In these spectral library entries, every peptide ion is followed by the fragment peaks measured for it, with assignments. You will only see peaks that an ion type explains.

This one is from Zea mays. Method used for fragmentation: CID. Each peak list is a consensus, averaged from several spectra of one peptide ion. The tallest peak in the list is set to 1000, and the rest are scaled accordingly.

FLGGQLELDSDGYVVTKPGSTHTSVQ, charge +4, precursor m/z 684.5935
503.26=482 [b5]
571.31=144 [y5]
616.34=266 [b6]
621.34=544 [y12 2+]
670.87=1000 [y13 2+]
745.38=699 [b7]
752.40=326 [y14 2+]
780.91=482 [y15 2+]
838.42=433 [y16 2+]
858.48=178 [b8]
881.94=438 [y17 2+]
913.47=846 [y9]
939.45=322 [y18 2+]
939.96=494 [y18 2+ isotope]
995.99=496 [y19 2+]
1041.56=292 [y10]
1060.52=255 [b10]
1142.60=164 [y11]
1232.57=223 [b12]
Estimated confidence: 99%